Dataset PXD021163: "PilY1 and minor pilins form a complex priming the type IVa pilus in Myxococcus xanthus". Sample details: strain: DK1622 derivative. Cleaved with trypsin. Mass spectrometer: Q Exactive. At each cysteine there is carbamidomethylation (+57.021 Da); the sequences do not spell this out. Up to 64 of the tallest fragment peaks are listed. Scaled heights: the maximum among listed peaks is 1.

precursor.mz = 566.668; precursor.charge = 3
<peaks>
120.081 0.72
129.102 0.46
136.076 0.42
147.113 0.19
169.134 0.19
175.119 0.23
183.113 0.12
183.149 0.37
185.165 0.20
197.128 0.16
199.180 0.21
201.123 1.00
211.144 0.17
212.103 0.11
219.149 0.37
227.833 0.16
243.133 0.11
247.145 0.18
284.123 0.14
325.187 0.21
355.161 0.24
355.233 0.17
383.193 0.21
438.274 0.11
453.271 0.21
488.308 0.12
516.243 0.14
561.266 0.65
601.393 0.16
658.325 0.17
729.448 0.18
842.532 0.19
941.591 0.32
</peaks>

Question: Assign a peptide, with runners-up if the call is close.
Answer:
- VFEANPVVIQLLVEK - firm, 99%

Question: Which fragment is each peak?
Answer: 120.081 -> imm. F, 129.102 -> y1-H2O, 147.113 -> y1, 219.149 -> a2, 247.145 -> b2, 355.233 -> IQL internal, 488.308 -> y4, 561.266 -> b5, 601.393 -> y5, 658.325 -> b6, 729.448 -> y6, 842.532 -> y7

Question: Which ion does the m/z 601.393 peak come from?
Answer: You are looking at y5 at m/z 601.393, which corresponds to the last 5 residues (LLVEK), charge 1+.

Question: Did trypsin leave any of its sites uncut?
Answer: No missed sites.

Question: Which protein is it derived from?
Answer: Isoleucine--tRNA ligase (ileS, Q1DFE1), residues 404 to 418.